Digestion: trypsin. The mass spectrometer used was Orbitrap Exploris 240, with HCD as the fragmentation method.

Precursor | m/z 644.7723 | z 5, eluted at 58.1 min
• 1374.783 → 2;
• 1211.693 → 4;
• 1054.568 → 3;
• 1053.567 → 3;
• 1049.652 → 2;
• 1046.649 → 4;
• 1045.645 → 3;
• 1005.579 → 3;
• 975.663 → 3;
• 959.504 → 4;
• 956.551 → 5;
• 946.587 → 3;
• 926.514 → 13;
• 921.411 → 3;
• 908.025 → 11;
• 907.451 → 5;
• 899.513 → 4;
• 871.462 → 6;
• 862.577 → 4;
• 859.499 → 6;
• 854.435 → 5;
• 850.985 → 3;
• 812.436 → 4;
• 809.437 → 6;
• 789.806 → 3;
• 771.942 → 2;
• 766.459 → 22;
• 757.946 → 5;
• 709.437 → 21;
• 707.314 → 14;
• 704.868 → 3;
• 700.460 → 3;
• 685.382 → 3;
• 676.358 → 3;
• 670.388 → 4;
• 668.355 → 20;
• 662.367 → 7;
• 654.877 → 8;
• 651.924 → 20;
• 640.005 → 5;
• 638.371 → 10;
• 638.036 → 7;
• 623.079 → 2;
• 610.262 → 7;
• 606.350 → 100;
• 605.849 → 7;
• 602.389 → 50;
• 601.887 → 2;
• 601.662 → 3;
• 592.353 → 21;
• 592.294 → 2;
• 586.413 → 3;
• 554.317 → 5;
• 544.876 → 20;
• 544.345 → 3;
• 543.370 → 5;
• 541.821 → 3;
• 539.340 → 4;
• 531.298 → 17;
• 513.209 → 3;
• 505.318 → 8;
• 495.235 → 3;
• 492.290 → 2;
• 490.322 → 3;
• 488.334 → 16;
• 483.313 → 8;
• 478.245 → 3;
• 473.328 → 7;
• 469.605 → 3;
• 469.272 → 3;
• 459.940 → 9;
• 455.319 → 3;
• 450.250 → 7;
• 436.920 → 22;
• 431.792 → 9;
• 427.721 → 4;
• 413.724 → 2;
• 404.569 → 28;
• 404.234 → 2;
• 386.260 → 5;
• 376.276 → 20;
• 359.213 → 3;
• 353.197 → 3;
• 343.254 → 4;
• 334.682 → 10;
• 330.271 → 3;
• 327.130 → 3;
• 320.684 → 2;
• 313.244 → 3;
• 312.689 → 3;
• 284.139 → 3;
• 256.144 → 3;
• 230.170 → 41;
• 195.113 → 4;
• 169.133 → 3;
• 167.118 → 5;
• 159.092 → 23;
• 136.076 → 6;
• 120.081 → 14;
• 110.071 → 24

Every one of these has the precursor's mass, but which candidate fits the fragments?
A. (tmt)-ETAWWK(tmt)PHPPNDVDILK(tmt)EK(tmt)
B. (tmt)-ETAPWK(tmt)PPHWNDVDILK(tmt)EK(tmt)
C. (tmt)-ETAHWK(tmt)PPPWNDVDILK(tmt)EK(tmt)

Candidate C, (tmt)-ETAHWK(tmt)PPPWNDVDILK(tmt)EK(tmt).

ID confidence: firm
Peak assignments: 110.07 -> imm(H), 159.09 -> imm(W), 167.12 -> internal PP-CO, 195.11 -> internal PP, 230.17 -> whole tag, 256.14 -> internal PW-CO, 284.14 -> internal PW, 334.68 -> b4++, 359.21 -> b1, 376.28 -> y1, 404.57 -> b6+++, 427.72 -> b5++, 431.79 -> y3++, 436.92 -> b7+++, 455.32 -> internal K(tmt)P, 469.27 -> b8+++, 469.61 -> b8+++ M+1, 478.25 -> internal PPPW, 488.33 -> y4++, 495.24 -> internal PPWN, 505.32 -> y2, 513.21 -> internal PWND, 531.30 -> b3, 544.35 -> internal WK(tmt), 544.88 -> y5++, 601.66 -> b11+++, 602.39 -> y6++, 606.35 -> b6++, 610.26 -> internal PPWND, 638.04 -> y12+++, 638.37 -> y12+++ M+1, 640.01 -> b12+++, 651.92 -> y7++, 654.88 -> b7++, 668.36 -> b4, 670.39 -> y13+++, 707.31 -> internal PPPWND, 709.44 -> y8++, 757.95 -> y9-NH3++, 766.46 -> y9++, 850.99 -> y10-NH3++, 854.44 -> b5, 859.50 -> y10++, 862.58 -> y3, 899.51 -> y11-NH3++, 908.03 -> y11++, 956.55 -> y12++, 959.50 -> b12++, 975.66 -> y4, 1211.69 -> b6